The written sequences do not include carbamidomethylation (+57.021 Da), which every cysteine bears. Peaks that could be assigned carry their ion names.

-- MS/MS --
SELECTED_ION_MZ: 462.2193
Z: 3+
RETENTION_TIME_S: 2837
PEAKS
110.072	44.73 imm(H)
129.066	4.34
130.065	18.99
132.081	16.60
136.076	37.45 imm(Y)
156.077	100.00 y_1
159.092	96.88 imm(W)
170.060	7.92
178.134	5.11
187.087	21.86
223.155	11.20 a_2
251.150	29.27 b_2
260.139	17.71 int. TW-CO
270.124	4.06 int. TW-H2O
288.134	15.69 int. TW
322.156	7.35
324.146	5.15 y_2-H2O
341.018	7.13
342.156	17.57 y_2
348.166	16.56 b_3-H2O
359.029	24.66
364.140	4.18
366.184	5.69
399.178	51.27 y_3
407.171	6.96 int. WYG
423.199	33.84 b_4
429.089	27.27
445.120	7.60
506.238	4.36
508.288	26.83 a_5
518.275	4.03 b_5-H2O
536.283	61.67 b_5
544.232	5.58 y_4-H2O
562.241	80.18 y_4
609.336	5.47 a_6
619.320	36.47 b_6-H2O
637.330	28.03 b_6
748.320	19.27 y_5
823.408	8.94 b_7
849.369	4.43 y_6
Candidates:
* HLDGITWYGWH, 0.99
Modified residues: none
Bond coverage: 8 of 10
Taxon: Homo sapiens
Residues the ladder does not order: H1-L2, D3-G4

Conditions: organism=Homo sapiens. Fragmentation used: HCD.